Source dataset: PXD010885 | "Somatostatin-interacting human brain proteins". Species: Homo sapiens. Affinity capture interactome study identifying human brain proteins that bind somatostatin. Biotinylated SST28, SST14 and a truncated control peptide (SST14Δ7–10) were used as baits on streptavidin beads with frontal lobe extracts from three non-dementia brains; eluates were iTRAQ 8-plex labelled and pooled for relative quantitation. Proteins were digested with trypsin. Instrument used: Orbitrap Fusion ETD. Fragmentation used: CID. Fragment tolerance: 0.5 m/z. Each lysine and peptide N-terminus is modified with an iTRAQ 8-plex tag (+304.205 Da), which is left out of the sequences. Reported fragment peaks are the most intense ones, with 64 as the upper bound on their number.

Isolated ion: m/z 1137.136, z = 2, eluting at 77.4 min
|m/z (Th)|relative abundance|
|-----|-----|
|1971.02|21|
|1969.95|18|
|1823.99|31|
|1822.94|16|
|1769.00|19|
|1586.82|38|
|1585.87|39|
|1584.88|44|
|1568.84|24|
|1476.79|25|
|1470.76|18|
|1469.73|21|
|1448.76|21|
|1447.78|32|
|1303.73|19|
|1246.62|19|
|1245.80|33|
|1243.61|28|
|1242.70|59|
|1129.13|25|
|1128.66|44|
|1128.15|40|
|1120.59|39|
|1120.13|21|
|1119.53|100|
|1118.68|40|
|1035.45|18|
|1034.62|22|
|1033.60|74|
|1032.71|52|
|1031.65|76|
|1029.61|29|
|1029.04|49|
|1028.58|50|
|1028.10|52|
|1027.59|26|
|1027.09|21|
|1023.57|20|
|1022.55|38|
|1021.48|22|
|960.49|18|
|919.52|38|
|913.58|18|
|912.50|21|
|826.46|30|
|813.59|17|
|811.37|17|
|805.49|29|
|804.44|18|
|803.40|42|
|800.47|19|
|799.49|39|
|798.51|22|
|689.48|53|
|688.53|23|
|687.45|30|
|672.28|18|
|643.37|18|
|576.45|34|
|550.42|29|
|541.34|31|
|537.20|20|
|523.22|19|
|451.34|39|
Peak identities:
y1 +K	451.34
y2 +V	550.42
y3 +H	687.45
y6 +SSV	960.49
y7 +A	1031.65
y9 +VD	1245.80
y11 +SD	1447.78
y12 +H	1584.88
y14 +AI	1769.00
b3 +TVA	576.45
b4 +I	689.48
b5 +H	826.46
b6 +S	913.58
b7 +D	1028.58
b9 +VD	1242.70
b15	1822.94
b12-H2O	1469.73
b13-H2O	1568.84
a5	798.51
p-H2O^2+	1128.15
y7 13C	1032.71
b9 13C	1243.61
y9 13C	1246.62
y11 13C	1448.76
b12-H2O 13C	1470.76
y12 13C	1585.87
Possible identities:
- TVAIHSDVDASSVHVK, 0.99
Modifications: only the fixed ones
Molecular formula: C85[13C]14H165N27[15N]2O31
Intensity explained: 43%
Protein: Propionyl-CoA carboxylase alpha chain, mitochondrial (PCCA, P05165)
Species: Homo sapiens
Residues the ladder does not order: T1-V2, V8-D9, S11-V13